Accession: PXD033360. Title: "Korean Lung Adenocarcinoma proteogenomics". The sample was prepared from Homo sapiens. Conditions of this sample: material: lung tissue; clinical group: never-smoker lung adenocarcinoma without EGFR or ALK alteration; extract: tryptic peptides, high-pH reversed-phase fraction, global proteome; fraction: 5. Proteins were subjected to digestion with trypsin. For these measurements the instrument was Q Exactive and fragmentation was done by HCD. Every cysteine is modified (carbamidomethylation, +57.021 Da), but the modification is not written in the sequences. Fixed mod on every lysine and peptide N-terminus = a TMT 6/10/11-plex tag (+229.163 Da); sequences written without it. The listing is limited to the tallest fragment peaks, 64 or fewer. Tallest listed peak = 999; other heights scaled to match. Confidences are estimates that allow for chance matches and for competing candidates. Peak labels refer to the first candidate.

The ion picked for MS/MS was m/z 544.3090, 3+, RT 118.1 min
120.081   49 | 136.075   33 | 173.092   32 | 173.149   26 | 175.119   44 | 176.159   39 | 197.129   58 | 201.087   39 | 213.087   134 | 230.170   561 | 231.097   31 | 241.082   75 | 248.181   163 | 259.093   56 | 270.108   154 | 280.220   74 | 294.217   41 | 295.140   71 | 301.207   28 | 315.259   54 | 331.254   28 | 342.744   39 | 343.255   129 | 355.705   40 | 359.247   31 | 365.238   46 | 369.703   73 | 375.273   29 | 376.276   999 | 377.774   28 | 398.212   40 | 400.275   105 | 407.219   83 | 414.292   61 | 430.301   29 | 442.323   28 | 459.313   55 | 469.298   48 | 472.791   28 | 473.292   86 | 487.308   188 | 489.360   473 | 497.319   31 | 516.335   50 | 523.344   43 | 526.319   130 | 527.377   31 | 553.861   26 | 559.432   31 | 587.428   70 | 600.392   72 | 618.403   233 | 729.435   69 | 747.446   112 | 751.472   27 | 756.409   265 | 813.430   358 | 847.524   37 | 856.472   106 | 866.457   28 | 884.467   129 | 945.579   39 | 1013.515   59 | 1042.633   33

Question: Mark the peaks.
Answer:
y1 +K	376.28
y2 +I	489.36
y3 +E	618.40
y4 +E	747.45
b1 +L	343.26
b2 +G	400.28
b3 +S	487.31
b6 +GPD	756.41
b7 +G	813.43
b8 +A	884.47
b9 +E	1013.52
y1-NH3	359.25
y3-H2O	600.39
y4-H2O	729.44
b3-H2O	469.30
b4-H2O	526.32
b8-H2O	866.46
a1	315.26
a3	459.31
a8	856.47
internal AE-CO	173.09
internal AE	201.09
internal PD	213.09
internal EE-CO	231.10
internal EE-H2O	241.08
internal EE	259.09
internal GPD	270.11
whole tag	230.17

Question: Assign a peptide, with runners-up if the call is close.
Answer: LGSGPDGAEEIK
Conf.: very strong

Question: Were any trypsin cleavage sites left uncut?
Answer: No site was missed.

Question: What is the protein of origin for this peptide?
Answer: Ribosomal protein S6 kinase alpha-1 (RPS6KA1, Q15418), residues 305 to 316.

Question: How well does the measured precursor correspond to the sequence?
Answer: From the calculated m/z, 544.3066, an error of +4.4 ppm follows.

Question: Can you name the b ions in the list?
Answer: b1, b2, b3, b6, b7, b8 and b9.